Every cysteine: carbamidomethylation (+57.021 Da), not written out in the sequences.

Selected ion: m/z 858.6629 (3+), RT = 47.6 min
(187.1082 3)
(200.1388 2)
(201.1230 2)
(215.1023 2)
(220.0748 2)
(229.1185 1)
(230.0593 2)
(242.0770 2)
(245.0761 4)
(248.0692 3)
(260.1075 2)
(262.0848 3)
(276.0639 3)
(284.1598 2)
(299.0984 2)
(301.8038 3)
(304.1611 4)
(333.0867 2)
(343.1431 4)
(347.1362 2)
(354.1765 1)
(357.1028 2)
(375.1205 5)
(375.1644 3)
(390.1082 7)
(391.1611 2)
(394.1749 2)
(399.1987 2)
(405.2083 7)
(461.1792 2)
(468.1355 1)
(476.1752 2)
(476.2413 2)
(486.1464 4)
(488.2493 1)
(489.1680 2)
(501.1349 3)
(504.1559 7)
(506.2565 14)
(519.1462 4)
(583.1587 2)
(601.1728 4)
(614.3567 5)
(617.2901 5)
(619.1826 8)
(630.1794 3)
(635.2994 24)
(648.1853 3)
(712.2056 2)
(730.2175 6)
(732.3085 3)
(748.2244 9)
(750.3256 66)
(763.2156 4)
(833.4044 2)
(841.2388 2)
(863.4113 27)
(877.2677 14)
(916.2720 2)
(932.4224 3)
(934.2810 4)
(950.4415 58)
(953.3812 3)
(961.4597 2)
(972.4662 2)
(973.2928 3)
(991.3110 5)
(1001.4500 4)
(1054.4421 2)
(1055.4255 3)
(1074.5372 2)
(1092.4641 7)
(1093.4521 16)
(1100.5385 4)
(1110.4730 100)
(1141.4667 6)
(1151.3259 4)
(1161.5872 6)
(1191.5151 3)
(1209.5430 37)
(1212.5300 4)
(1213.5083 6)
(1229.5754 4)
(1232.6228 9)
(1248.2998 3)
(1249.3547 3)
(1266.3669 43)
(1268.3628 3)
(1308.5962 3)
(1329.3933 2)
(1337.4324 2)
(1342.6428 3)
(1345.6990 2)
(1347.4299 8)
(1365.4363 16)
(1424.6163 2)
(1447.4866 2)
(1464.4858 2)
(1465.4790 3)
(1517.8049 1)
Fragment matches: 304.16 (y2) | 405.21 (y3) | 506.26 (y4) | 635.30 (y5) | 750.33 (y6) | 863.41 (y7) | 950.44 (y8) | 1110.47 (y9) | 1209.54 (y10) | 1308.60 (y11) | 504.16 (b5) | 619.18 (b6) | 748.22 (b7) | 877.27 (b8) | 934.28 (b9) | 991.31 (b10) | 1266.37 (b12) | 1365.44 (b13) | 488.25 (y4-H2O) | 617.29 (y5-H2O) | 732.31 (y6-H2O) | 932.42 (y8-H2O) | 1092.46 (y9-H2O) | 1093.45 (y9-NH3) | 242.08 (b3-H2O) | 357.10 (b4-H2O) | 486.15 (b5-H2O) | 601.17 (b6-H2O) | 730.22 (b7-H2O) | 916.27 (b9-H2O) | 973.29 (b10-H2O) | 1347.43 (b13-H2O) | 1337.43 (a13) | 187.11 (DV-CO internal) | 201.12 (SI internal) | 215.10 (DV internal) | 220.07 (CS-CO internal) | 229.12 (ID internal) | 230.06 (CS-H2O internal) | 245.08 (DE internal) | 248.07 (CS internal) | 260.11 (VC internal) | 276.06 (CD internal) | 333.09 (GCD internal) | 347.14 (VCS internal) | 390.11 (GGCD internal)
Peptide: SGDDEDEEGGCDVVCSIDETTER 99%
Elemental formula: C97H152N28O50S2; Intensity explained: 78%; Cleavages seen: 16 of 22; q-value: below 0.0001; Source protein: GH16 domain-containing protein (SMACR_00149, A0A8S8ZG34); Residues: 351-373; Organism: Sordaria macrospora; Precursor neutral mass: 2572.967 Da; Residues whose order the peaks leave open: S1-E5, C11-D12, E22-R23
Further peaks fit a co-eluting peptide: AQATIASLQNDATSGLR [z=2] - 833.40 (y8) | 1161.59 (y11) | 1232.62 (y12) | 1345.70 (y13)

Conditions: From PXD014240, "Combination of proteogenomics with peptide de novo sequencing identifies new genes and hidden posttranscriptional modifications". Species of origin: Sordaria macrospora. Sample conditions: strain: R19027 (wild type); genotype: wild type; genome: PRJNA391581; material: mycelium; time: 7 days; medium: BMM liquid medium; method: trypsin digestion, pH 8. The digest was prepared with trypsin.